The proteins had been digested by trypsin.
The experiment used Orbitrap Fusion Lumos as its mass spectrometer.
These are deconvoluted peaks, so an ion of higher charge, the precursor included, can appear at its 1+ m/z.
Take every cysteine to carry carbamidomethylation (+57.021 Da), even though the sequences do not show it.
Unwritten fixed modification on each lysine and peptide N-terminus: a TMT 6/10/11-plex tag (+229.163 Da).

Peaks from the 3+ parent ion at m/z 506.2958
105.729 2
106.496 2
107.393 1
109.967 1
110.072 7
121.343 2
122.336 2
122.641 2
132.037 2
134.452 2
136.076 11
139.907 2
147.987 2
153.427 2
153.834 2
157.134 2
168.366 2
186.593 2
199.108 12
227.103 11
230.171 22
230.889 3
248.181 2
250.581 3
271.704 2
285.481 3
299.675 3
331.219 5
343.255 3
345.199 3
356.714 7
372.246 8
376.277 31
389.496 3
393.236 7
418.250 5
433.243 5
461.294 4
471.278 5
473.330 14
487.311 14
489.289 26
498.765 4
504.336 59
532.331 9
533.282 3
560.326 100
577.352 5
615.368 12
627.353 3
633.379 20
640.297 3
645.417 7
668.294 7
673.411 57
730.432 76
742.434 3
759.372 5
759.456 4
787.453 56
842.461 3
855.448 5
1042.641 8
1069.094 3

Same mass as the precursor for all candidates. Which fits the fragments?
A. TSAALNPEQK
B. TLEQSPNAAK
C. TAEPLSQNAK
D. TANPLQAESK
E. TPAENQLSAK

Answer A: TSAALNPEQK.

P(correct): 0.99
Peak identities: b4 560.326, y4 730.432, y2 504.336, b5 673.411, b6 787.453, y1 376.277, b3 489.289, tag ion 230.171, y3 633.379, y2-NH3 487.311, y3-H2O 615.368, internal-PE-CO 199.108, internal-PE 227.103, a4 532.331, a5 645.417, y4-H2O(2+) 356.714, b2 418.250, b1 331.219, b3-H2O 471.278, a6 759.456, a3 461.294